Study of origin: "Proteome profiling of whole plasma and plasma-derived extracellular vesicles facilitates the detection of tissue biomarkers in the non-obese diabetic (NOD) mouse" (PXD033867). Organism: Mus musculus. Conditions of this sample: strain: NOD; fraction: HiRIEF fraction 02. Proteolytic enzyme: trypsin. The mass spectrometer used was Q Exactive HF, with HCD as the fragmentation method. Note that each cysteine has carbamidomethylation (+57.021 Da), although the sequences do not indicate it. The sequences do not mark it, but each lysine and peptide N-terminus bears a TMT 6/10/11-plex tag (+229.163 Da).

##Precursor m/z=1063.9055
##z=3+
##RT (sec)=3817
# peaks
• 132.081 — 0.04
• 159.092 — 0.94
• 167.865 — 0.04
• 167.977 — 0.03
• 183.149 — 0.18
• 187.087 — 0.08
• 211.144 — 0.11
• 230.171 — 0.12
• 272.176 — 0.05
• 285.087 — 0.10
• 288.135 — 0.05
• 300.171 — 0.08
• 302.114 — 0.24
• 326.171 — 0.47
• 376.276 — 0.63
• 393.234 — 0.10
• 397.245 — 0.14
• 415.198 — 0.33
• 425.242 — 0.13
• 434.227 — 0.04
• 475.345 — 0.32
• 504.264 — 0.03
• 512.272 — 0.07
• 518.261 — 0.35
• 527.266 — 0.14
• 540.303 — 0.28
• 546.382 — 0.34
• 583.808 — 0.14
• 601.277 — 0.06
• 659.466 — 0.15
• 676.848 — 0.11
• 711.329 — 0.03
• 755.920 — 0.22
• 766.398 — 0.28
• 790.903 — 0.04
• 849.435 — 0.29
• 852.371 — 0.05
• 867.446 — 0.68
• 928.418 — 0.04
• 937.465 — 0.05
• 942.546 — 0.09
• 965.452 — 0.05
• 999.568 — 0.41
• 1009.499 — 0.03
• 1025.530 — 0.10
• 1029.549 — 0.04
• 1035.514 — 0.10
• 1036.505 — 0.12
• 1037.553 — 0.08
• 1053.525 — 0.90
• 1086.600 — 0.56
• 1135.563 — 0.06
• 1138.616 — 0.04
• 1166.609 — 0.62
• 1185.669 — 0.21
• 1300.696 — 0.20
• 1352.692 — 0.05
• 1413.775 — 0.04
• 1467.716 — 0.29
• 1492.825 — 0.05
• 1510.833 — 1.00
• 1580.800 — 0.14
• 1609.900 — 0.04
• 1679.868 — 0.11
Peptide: YFPETWIWDLVPLDVSGD[-18.0106]GELAVK (more likely than not); else YFPETWIWDLVPLDVSGDGE[-18.0106]LAVK (less likely)
These differ only in where the modification sits.
Protein match: Pregnancy zone protein (Pzp, Q61838) | Residues: 746-769 | Taxon: Mus musculus | Observed mass: 3188.695 Da
Marked peaks (top candidate): 1510.833 -> y13, 159.092 -> imm. W, 1053.525 -> b6, 867.446 -> b5, 376.276 -> y1, 1166.609 -> b7, 1086.600 -> y9, 326.171 -> internal PLD, 999.568 -> y8, 546.382 -> y3, 415.198 -> internal IWD, 475.345 -> y2, 849.435 -> b5-18, 1467.716 -> b9, 540.303 -> b2, 766.398 -> b4, 302.114 -> internal WD, 755.920 -> y13(2+), 1185.669 -> y10, 1300.696 -> y11, 183.149 -> internal PL-28, 659.466 -> y4, 1580.800 -> b10, 425.242 -> internal DLVP, 230.171 -> whole tag, 1679.868 -> b11, 211.144 -> internal PL, 1035.514 -> b6-18, 393.234 -> b1, 1025.530 -> a6, 942.546 -> y7, 300.171 -> internal WI, 512.272 -> internal PLDVS, 601.277 -> internal WIWD, 1352.692 -> b8, 288.135 -> internal TW, 272.176 -> internal WI-28, 1492.825 -> y13-18, 1413.775 -> y12, 1138.616 -> a7, 1609.900 -> y14